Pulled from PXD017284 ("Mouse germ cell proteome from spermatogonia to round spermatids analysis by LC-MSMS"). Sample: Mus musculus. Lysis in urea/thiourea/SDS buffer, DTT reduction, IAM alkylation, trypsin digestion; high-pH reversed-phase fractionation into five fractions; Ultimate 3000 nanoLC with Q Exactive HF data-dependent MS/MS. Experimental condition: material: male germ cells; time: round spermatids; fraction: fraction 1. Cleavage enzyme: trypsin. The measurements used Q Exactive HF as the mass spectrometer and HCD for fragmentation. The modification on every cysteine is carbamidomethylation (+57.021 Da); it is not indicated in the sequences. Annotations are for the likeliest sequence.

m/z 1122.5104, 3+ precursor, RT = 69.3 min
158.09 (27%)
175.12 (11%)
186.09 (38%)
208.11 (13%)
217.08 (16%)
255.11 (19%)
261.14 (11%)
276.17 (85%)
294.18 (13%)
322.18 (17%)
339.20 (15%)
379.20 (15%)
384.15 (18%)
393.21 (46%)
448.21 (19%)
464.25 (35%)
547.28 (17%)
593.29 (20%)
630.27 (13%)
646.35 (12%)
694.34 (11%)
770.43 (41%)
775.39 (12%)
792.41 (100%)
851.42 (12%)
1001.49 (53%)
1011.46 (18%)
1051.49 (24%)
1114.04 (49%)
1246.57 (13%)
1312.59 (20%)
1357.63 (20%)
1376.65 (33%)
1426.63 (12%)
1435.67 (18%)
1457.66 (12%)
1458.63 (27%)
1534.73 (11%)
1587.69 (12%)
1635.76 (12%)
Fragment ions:
y1: 175.12
y2: 276.17
y4: 448.21
y5: 547.28
y6: 646.35
y7: 775.39
y9: 1001.49
y13: 1357.63
y15: 1587.69
y19++: 1011.46
y23++: 1246.57
b2: 186.09
b6: 630.27
y7-H2O++: 379.20
b3-H2O: 255.11
b4-H2O: 384.15
a2: 158.09
int(SE): 217.08
Proposed peptide: NASELDLMEVQNPVTHDDGNANPEEVVGDTR
Certainty: 0.90
Mods: none
Elemental formula: C137H217N41O56S
Theoretical neutral mass: 3364.5114 Da
Mass error: -0.6 ppm
Share of listed intensity explained: 43%
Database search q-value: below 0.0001
Observed mass: 3364.509 Da
Residues the ladder does not order: N1-A2, S3-D6, L7-M8, E9-N12, P13-H16, G19-N22, P23-E24, G28-D29